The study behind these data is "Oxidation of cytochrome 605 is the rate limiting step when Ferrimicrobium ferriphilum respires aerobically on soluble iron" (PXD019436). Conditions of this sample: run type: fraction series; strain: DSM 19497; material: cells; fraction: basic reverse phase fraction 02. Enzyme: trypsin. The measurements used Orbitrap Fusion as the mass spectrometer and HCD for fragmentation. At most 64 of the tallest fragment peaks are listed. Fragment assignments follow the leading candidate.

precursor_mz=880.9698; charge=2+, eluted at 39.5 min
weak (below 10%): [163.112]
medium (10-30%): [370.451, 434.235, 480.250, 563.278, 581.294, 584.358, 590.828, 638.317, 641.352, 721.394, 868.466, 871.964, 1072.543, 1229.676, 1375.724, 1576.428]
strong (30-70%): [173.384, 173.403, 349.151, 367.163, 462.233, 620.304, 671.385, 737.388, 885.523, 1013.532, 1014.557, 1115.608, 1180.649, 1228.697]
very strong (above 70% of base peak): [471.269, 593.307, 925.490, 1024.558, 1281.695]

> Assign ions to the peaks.
349.15: b4-18, 367.16: b4, 462.23: b5-18, 480.25: b5, 563.28: b6-18, 581.29: b6, 590.83: y11^2+, 593.31: y5, 620.30: b7-18, 638.32: b7, 641.35: y12^2+, 721.39: y6, 737.39: b8, 868.47: y7, 871.96: precursor-18^2+, 925.49: y8, 1024.56: y9, 1180.65: y11, 1281.70: y12

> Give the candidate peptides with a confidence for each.
(pyro)-QPASLTGVVGFKPTYGR, probability 0.99
Likely interfering peptide: SINAM(ox)LTETISIPGAAR (2+), giving 471.27: y5, 671.39: y7, 1014.56: y10, 1115.61: y11, 1228.70: y12, 1375.72: y13